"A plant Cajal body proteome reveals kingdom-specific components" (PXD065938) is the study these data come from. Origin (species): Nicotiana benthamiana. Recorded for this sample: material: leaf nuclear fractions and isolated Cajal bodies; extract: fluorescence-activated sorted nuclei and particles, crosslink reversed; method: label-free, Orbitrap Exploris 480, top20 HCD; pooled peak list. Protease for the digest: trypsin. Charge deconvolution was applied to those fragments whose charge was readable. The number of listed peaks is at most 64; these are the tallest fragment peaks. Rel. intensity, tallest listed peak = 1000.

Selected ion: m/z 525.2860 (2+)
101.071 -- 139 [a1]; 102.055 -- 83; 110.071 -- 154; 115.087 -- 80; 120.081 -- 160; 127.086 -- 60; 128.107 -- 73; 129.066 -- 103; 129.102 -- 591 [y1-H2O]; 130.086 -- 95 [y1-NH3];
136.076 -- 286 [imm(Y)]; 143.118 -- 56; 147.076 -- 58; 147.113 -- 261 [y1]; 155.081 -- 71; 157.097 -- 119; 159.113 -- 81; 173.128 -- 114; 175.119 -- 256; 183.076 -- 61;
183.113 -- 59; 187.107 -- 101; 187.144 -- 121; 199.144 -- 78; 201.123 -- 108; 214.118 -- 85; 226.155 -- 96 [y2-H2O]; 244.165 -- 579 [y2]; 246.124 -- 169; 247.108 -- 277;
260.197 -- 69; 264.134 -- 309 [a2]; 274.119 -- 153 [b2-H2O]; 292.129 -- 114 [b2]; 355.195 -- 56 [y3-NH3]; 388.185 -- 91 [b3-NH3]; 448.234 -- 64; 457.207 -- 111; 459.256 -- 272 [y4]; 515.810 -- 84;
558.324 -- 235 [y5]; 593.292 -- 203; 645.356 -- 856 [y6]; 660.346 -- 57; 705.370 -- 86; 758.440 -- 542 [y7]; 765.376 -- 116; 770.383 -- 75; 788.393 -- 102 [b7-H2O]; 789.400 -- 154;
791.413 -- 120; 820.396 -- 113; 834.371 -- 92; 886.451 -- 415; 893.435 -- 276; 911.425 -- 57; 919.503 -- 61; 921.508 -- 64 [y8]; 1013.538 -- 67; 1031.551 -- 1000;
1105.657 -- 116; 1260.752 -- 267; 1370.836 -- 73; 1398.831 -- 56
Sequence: QYLSVSQPK [0.99]
Mods: none
Formula: C47H76N12O15
Monoisotopic mass: 1048.5553 Da
Share of listed intensity explained: 44%
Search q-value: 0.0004
Measured neutral mass: 1048.557 Da